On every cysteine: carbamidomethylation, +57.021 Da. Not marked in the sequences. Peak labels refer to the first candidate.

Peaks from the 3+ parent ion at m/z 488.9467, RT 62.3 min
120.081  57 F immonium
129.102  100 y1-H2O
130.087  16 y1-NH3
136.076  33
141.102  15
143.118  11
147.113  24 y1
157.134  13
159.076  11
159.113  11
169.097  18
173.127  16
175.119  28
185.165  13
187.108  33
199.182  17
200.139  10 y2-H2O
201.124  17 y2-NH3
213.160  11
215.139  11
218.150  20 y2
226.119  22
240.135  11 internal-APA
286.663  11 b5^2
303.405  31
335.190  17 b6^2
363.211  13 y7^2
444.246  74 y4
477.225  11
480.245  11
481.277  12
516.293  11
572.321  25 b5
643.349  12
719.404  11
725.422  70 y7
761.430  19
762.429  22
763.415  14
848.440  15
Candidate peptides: {"FKAPQPAPAIPEAK": 0.90}
Modifications: none; Formula: C69H109N17O18; Theoretical neutral mass: 1463.8136 Da; Error: +3.2 ppm; Order taken from the database: F1-Q5, P8-I10, P11-E12

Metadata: The protease here was trypsin. These are HCD spectra.